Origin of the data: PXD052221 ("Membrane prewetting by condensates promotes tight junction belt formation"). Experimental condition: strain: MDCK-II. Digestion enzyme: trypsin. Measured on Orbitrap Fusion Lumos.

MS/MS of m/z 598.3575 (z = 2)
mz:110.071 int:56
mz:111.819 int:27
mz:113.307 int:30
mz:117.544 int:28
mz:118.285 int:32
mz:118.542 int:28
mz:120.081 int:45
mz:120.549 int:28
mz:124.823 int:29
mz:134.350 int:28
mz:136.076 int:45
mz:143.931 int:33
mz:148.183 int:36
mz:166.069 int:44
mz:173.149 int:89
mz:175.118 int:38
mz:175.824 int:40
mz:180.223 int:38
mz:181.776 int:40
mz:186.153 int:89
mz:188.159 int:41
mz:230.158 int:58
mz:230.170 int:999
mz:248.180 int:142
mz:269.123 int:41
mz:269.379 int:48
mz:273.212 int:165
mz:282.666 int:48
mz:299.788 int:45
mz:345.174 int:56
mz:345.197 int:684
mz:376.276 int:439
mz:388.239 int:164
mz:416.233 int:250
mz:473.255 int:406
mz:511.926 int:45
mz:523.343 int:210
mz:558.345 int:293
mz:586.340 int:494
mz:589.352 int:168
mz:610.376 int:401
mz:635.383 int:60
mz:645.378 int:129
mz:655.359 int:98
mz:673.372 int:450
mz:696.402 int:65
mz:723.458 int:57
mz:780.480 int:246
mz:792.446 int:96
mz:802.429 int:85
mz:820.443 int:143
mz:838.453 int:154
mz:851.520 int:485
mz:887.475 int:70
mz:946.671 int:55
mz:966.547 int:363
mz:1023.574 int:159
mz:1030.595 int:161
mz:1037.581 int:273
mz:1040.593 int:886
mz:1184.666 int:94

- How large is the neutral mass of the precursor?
  1194.700 Da, calculated as (m/z − 1.00728) × 2.

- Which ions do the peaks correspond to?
    376.276 y1+ +K[TMT6plex]
  523.343 y2+ +F
  610.376 y3+ +S
  723.458 y4+ +L
  780.480 y5+ +G
  851.520 y6+ +A
  345.197 b1+ +[TMT6plex]-D
  416.233 b2+ +A
  473.255 b3+ +G
  586.340 b4+ +L
  673.372 b5+ +S
  820.443 b6+ +F
  655.359 b5-H2O+
  802.429 b6-H2O+
  388.239 a2+
  558.345 a4+
  645.378 a5+
  792.446 a6+
  589.352 p-H2O++
  120.081 immonium F
  230.170 tag ion

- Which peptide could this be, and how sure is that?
  [TMT6plex]-DAGLSFK[TMT6plex], 99%